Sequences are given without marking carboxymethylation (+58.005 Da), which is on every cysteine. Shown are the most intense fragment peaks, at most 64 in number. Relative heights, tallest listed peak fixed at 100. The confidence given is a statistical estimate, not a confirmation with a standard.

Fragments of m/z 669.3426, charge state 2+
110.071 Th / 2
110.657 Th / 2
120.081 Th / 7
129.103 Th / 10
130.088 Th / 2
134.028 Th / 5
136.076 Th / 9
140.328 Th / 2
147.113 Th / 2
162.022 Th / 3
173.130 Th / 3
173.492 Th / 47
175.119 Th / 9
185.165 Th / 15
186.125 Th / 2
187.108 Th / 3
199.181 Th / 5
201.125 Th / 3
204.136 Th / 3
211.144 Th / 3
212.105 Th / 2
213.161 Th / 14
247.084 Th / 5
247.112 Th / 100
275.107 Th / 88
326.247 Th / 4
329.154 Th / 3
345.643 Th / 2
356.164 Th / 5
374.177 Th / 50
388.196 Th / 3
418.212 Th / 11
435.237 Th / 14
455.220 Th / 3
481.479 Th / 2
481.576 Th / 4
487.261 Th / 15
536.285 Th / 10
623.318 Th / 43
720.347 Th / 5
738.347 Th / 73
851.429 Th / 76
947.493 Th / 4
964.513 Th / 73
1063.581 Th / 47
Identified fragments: 175.119 (y1 +R); 435.237 (y3 +PY); 536.285 (y4 +T); 623.318 (y5 +S); 738.347 (y6 +D); 851.429 (y7 +I); 964.513 (y8 +L); 1063.581 (y9 +V); 275.107 (b2 +CI); 374.177 (b3 +V); 487.261 (b4 +L); 418.212 (y3-NH3); 947.493 (y8-NH3); 356.164 (b3-H2O); 134.028 (a1); 247.112 (a2); 185.165 (internal IV-CO); 213.161 (internal IV); 326.247 (internal IVL); 136.076 (Y immonium)
Top candidate: CIVLIDSTPYR
How sure: firm
Molecular formula: C59H96N14O19S
Explained intensity: 84%
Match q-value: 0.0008
Source protein: Small ribosomal subunit protein eS8 (RPS8, P62241)
Protein's organism: Homo sapiens
Precursor neutral mass: 1336.671 Da
Order taken from the database: C1-I2, P9-Y10

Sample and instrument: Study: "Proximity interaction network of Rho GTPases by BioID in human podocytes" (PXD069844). Taxon: Homo sapiens. Proteolysis was carried out with trypsin. Instrument | Orbitrap Fusion.